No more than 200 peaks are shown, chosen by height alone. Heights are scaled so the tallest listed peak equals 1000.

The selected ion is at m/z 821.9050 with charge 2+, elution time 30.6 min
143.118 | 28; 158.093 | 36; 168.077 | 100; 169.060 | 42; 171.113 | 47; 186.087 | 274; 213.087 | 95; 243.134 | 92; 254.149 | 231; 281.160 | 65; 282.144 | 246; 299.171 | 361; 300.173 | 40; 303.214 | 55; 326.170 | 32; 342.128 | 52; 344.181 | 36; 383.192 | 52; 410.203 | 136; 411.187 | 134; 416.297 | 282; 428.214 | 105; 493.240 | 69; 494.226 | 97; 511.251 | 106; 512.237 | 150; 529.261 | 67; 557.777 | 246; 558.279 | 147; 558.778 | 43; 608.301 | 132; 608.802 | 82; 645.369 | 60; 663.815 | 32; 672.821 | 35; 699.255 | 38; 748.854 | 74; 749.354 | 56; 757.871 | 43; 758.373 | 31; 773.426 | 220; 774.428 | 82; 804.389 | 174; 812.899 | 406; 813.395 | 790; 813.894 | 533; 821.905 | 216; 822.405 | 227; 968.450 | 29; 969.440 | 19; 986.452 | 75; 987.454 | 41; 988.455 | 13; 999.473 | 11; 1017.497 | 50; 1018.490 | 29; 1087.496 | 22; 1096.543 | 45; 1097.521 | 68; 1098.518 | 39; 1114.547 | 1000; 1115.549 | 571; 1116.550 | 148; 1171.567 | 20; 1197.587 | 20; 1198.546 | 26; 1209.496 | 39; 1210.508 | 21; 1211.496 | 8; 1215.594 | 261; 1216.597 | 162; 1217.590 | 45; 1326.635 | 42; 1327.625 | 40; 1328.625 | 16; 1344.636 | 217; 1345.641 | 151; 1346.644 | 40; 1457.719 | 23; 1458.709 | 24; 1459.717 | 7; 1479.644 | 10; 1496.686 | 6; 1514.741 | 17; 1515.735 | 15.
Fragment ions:
  303.21 y2+
  416.30 y3+
  645.37 y5+
  773.43 y6+
  1017.50 y8+
  1114.55 y9+
  557.78 y9++
  1215.59 y10+
  608.30 y10++
  1344.64 y11+
  672.82 y11++
  1457.72 y12+
  1514.74 y13+
  757.87 y13++
  186.09 b2+
  299.17 b3+
  428.21 b4+
  529.26 b5+
  1496.69 b13+
  748.85 b13++
  1096.54 y9-H2O+
  1097.52 y9-NH3+
  1197.59 y10-H2O+
  1326.64 y11-H2O+
  663.82 y11-H2O++
  168.08 b2-H2O+
  169.06 b2-NH3+
  281.16 b3-H2O+
  282.14 b3-NH3+
  410.20 b4-H2O+
  411.19 b4-NH3+
  511.25 b5-H2O+
  512.24 b5-NH3+
  1209.50 b11-H2O+
  158.09 a2+
  812.90 prec-H2O++
  813.40 prec-NH3++
  821.91 prec++
  143.12 int(GI-CO)
  171.11 int(GI)
  243.13 int(IE)
  326.17 int(IET-H2O)
  342.13 int(PED)
  344.18 int(IET)
  699.26 int(PEDQND)
  300.17 b3+ isotope
  558.28 y9++ isotope
  558.78 y9++ 2nd isotope
  608.80 y10++ isotope
  749.35 b13++ isotope
  758.37 y13++ isotope
  774.43 y6+ isotope
  813.89 prec-NH3++ isotope
  822.41 prec++ isotope
  1098.52 y9-NH3+ isotope
  1115.55 y9+ isotope
  1116.55 y9+ 2nd isotope
  1210.51 b11-H2O+ isotope
  1216.60 y10+ isotope
  1217.59 y10+ 2nd isotope
  1345.64 y11+ isotope
  1346.64 y11+ 2nd isotope
  1515.74 y13+ isotope
Peptide: QGIETPEDQNDLRK
Assignment confidence: firm, 99%
Lower-ranked matches: none in contention
Theoretical neutral mass: 1641.7958 Da; Precursor error: -0.2 ppm; Explained intensity: 89%; Backbone bonds with an ion: 11 of 13; Measured neutral mass: 1641.795 Da

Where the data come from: Source organism: Mus musculus. Sample conditions: material: nuclear extract; extract: GFP-trap immunoprecipitate. Cleaved with trypsin. Instrument used: Q Exactive HF-X. Fragmentation used: HCD.